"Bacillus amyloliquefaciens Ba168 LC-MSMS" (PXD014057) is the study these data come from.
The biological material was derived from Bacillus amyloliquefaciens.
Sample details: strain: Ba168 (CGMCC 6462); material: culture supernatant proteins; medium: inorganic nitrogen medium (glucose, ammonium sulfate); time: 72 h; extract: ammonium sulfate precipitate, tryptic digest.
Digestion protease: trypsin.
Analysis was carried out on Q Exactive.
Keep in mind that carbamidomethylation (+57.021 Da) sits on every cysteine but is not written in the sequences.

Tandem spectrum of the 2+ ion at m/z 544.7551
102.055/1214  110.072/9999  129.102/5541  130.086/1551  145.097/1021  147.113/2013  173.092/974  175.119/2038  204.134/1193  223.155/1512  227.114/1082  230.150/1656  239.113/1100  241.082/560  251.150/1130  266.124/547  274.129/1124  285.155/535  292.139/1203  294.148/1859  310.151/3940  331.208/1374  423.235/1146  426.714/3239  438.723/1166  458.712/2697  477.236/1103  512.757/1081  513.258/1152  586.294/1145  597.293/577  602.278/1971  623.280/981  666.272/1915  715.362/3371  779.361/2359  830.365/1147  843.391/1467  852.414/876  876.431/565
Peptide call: ATHINEEM(ox)K (0.99)
Modifications: oxidation on M8
Molecular formula: C44H73N13O17S
Calculated mass: 1087.4968 Da
Precursor neutral mass: 1087.496 Da
Order not fixed by the main ion series: A1-T2, N5-E7
Matched peaks: 102.055: immonium E, 110.072: immonium H, 129.102: y1-H2O, 130.086: y1-NH3, 145.097: a2, 147.113: y1, 173.092: b2, 223.155: HI-CO internal, 230.150: y2-CH4SO, 239.113: TH internal, 251.150: HI internal, 292.139: b3-H2O, 294.148: y2, 310.151: b3, 423.235: b4, 426.714: y7-CH4SO(2+), 458.712: y7(2+), 512.757: precursor-CH4SO(2+), 513.258: precursor-CH4SO(2+) iso1, 602.278: y5-CH4SO, 666.272: y5, 715.362: y6-CH4SO, 779.361: y6